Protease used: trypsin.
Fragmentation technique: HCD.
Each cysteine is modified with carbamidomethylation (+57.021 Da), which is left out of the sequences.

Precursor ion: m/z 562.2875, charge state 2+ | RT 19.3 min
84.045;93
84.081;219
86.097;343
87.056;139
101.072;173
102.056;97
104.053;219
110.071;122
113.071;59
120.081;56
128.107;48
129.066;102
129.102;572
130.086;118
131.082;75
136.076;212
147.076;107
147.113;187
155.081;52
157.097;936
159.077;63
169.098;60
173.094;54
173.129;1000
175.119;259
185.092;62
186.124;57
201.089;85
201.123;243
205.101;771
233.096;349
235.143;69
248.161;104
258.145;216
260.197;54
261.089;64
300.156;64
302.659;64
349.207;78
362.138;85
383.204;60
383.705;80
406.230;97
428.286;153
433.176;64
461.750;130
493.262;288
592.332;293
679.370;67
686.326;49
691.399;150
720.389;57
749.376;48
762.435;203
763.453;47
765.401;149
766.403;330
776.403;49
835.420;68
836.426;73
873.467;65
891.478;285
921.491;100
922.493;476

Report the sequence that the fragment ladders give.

Precursor m/z = 562.2875, charge = 2+, neutral mass = 1122.560 Da.

Reading the y ions from the C-terminus, with water plus a proton (19.018) as the start:
y1 147.113: +128.095 = K
y2 248.161: +101.048 = T
y3 349.207: +101.046 = T
y4 406.230: +57.023 = G
y5 493.262: +87.032 = S
y6 592.332: +99.070 = V
y7 691.399: +99.067 = V
y8 762.435: +71.036 = A
y9 891.478: +129.043 = E
From the last y ion to the intact peptide (MH+): 232.09 = a gap consistent with M + T

The b series goes from the N-terminus, and its starting value is a proton (1.007):
b2 233.096: +232.089 = a gap consistent with M + T
b3 362.138: +129.042 = E
b4 433.176: +71.038 = A

Combined: <232.089>EAVVSGTTK. These steps give only the mass of each gap.

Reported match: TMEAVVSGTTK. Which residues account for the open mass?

The gap of 232.089 is TM, calculated 232.088.
Calculated mass 1122.559 Da; observed 1122.560 Da.

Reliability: secure
Labelled peaks: 147.113: y1 | 248.161: y2 | 349.207: y3 | 406.230: y4 | 493.262: y5 | 592.332: y6 | 691.399: y7 | 762.435: y8 | 891.478: y9 | 233.096: b2 | 362.138: b3 | 433.176: b4 | 129.102: y1-H2O | 130.086: y1-NH3 | 873.467: y9-H2O | 205.101: a2 | 300.156: int EAV | 84.045: imm. E-H2O | 84.081: imm. K-NH3 | 102.056: imm. E | 104.053: imm. M